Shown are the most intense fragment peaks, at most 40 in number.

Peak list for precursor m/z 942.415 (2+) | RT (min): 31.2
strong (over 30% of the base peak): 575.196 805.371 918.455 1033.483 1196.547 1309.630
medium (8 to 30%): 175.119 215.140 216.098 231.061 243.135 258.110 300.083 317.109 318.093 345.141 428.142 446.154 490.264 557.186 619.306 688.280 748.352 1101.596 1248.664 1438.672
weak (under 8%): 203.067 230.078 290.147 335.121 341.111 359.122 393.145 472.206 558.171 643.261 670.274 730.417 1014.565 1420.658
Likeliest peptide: DDSQELYDIGEESLDR, probability 0.99
PTMs: none
Calculated monoisotopic mass: 1882.8068 Da
Intensity explained: 88%
Residues whose order the peaks leave open: S13-L14
Annotation:
mz,ion
175.119,y1 +R
290.147,y2 +D
490.264,y4 +SL
619.306,y5 +E
748.352,y6 +E
805.371,y7 +G
918.455,y8 +I
1033.483,y9 +D
1196.547,y10 +Y
1309.630,y11 +L
1438.672,y12 +E
231.061,b2 +DD
318.093,b3 +S
446.154,b4 +Q
575.196,b5 +E
688.280,b6 +L
1420.658,y12-H2O
300.083,b3-H2O
428.142,b4-H2O
557.186,b5-H2O
558.171,b5-NH3
670.274,b6-H2O
203.067,a2
215.140,int EL-CO
216.098,int SQ
243.135,int EL
258.110,int QE
345.141,int SQE

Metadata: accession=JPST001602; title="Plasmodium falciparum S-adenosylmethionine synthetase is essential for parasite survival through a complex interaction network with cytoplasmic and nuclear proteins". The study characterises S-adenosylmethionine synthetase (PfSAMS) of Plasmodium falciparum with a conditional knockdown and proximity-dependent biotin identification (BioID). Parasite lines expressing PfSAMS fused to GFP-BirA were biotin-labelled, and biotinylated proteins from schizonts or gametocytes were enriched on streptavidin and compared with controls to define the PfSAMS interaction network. Proteolysis was carried out with trypsin. The peptide ions were fragmented by HCD.